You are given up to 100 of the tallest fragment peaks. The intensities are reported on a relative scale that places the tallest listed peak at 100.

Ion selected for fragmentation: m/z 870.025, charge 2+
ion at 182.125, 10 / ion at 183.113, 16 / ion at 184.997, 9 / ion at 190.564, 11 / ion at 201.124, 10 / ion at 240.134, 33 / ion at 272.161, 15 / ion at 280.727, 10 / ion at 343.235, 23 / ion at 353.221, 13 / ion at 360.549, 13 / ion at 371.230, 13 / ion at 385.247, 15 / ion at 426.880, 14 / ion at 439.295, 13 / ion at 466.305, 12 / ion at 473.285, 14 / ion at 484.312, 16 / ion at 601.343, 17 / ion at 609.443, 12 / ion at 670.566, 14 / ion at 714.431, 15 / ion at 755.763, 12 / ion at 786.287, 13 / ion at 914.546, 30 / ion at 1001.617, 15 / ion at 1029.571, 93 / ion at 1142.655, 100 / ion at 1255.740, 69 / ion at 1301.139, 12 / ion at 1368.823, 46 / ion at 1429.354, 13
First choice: VTGILLLDSLIQLANR (confidence 0.99)
Modifications: none
Formula: C78H139N21O23
Theoretical neutral mass: 1738.0353 Da
Bonds covered: 9 of 15
Species: Saccharomyces cerevisiae
Measured neutral mass: 1738.035 Da
Residues whose order the peaks leave open: V1-T2, G3-I4, S9-L10, L13-R16
Peak assignments:
m/z 183.11: b2-18
m/z 201.12: b2
m/z 240.13: b3-18
m/z 272.16: int. TGI
m/z 343.24: a4
m/z 353.22: b4-18
m/z 371.23: b4
m/z 385.25: int. TGIL
m/z 466.31: b5-18
m/z 473.29: y4
m/z 484.31: b5
m/z 601.34: y5
m/z 714.43: y6
m/z 914.55: y8
m/z 1029.57: y9
m/z 1142.66: y10
m/z 1255.74: y11
m/z 1368.82: y12

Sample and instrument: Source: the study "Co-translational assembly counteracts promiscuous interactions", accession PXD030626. Organism: Saccharomyces cerevisiae. Experimental condition: material: affinity pull-down eluate. Protein cleavage by trypsin. Acquisition instrument: Orbitrap Fusion Lumos. The peak lists were processed by MaxQuant, which moves fragments of known charge to their 1+ m/z.